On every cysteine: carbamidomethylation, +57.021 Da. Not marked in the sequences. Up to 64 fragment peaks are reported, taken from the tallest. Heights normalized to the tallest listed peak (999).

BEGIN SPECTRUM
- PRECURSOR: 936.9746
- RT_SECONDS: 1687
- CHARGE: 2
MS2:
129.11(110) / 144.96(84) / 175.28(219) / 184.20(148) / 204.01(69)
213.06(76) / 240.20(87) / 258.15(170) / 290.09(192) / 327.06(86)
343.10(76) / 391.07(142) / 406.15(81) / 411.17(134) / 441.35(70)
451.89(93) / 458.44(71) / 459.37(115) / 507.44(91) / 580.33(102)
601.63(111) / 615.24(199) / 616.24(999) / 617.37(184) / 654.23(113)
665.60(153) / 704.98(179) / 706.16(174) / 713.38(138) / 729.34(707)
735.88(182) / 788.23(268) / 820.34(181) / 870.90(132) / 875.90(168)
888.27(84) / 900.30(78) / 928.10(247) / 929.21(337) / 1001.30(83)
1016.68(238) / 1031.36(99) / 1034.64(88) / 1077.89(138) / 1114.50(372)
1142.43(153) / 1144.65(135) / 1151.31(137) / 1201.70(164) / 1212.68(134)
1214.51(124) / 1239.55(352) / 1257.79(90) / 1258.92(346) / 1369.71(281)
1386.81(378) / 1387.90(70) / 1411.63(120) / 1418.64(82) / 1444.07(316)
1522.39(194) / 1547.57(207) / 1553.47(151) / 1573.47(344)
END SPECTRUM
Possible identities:
* KATEGQGSEQKIPGATN[Deamidated]R | almost certain, 98%
Formula: C76H129N25O30
Precursor error: +0.5 ppm
Matched intensity: 53%
Cleavages seen: 13 of 17
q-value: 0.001
Observed mass: 1871.935 Da
Stretches of unproven order: K1-E4, P13-G14
Fragment ions: y1+ 175.28 | y2+ 290.09 | y3+ 391.07 | y6+ 616.24 | y7+ 729.34 | y10+ 1114.50 | y11+ 1201.70 | y11++ 601.63 | y12+ 1258.92 | y13+ 1386.81 | y14+ 1444.07 | b6+ 615.24 | b9+ 888.27 | b10+ 1016.68 | b11+ 1144.65 | b12+ 1257.79 | b14+ 1411.63 | y13-NH3+ 1369.71 | b7-H2O+ 654.23 | b12-H2O+ 1239.55 | a5+ 459.37 | parent-H2O++ 928.10 | y6+ 13C 617.37 | y13+ 13C 1387.90

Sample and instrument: The sample was prepared from Danio rerio. Proteolysis was carried out with trypsin. The mass spectrometer used was LTQ Orbitrap, with HCD as the fragmentation method. Fragment tolerance: 0.5 m/z.